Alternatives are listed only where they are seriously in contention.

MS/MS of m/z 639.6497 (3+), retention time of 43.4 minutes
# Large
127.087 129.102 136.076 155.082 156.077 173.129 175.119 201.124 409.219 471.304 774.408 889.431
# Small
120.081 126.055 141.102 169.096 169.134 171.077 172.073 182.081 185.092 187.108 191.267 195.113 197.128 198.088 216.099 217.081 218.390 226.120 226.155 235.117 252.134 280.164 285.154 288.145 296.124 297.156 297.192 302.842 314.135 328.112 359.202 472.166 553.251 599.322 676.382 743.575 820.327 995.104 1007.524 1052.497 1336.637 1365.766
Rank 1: GPPSEIGNLYDTSDPAKR (probable)
Modified residues: none
Elemental formula: C82H129N23O30
Theoretical neutral mass: 1915.9276 Da
Share of listed intensity explained: 42%
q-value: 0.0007
Order not shown by the fragments: G1-P2, S4-I6, G7-L9, T12-D14, P15-K17
Annotated peaks: 471.30: y4, 127.09: a2, 136.08: imm Y, 155.08: b2, 175.12: y1, 774.41: y7, 889.43: y8, 314.14: internal-PSE, 1052.50: y9, 1336.64: y12, 297.19: internal-PAK, 296.12: internal-PSE-H2O, 285.15: y5-NH3++, 252.13: b3

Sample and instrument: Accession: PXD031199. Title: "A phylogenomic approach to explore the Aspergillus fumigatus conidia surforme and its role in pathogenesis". Experimental condition: material: conidial surface peptides (trypsin shaving); medium: potato dextrose agar. Cleaved with trypsin. The data come from Q Exactive HF.